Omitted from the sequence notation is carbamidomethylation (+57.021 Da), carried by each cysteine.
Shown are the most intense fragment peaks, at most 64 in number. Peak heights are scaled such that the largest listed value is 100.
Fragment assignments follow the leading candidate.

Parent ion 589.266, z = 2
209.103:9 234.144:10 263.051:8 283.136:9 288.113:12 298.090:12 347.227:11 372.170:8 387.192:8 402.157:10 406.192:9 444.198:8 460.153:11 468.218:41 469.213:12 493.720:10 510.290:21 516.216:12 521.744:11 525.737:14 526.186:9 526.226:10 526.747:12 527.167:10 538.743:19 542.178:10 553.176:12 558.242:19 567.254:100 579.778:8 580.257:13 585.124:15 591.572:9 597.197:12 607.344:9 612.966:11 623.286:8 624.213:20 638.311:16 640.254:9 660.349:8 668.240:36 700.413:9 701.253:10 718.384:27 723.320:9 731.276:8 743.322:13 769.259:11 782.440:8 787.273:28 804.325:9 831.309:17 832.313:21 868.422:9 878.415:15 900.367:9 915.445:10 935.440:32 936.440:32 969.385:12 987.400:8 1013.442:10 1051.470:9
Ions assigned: 234.144 (y2 +SK) | 347.227 (y3 +L) | 510.290 (y4 +Y) | 718.384 (y6 +HA) | 878.415 (y7 +C) | 935.440 (y8 +G) | 468.218 (y8++) | 525.737 (y9++ +D) | 460.153 (b4) | 597.197 (b5 +H) | 668.240 (b6 +A) | 831.309 (b7 +Y) | 516.216 (b9++ +LS) | 580.257 (p-H2O++) | 936.440 (y8 M+1)
Top hit: [Delta:H(2)C(2)]-TDGCHAYLSK
Confidence: 90%
Other contenders: none in contention
Calculated mass: 1176.5234 Da
Explained intensity: 32%
Cleavages seen: 9 of 9
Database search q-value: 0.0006
Protein: Adenylyl cyclase-associated protein 1 (CAP1, Q01518)
Protein's organism: Homo sapiens
Measured neutral mass: 1176.517 Da
Order not fixed by the main ion series: none

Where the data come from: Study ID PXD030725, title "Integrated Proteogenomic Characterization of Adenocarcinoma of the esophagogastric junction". Biological source: Homo sapiens. The sample: material: esophagogastric junction tissue. Protease: trypsin. Spectra from autoflex.